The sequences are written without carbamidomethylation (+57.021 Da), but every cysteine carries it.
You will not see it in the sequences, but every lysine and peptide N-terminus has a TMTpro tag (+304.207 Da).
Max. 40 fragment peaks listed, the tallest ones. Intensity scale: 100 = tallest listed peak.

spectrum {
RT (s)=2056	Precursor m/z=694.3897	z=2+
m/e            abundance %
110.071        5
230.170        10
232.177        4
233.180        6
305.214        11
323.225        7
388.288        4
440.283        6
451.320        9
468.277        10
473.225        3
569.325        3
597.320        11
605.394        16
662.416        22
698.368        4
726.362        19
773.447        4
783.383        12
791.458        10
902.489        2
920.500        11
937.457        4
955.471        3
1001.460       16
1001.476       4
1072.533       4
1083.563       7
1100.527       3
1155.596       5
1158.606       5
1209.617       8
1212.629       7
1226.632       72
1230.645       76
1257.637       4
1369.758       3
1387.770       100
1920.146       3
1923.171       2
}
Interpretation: YEEGPGK
Confidence: 99%
Theoretical neutral mass: 1386.7640 Da
Bonds covered: 5 of 6
Stretches of unproven order: P5-G6
Ion assignments:
305.214 tag ion
440.283 a1
451.320 y1
468.277 b1
569.325 a2
597.320 b2
605.394 y3
662.416 y4
698.368 a3
726.362 b3
773.447 y5-H2O
783.383 b4
791.458 y5
902.489 y6-H2O
920.500 y6
937.457 b6
1387.770 prec

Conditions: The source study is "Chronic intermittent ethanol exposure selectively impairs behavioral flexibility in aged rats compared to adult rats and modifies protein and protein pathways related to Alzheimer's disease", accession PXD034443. The sample was sourced from Rattus norvegicus. The proteins underwent trypsin digestion. Instrument | Q Exactive HF.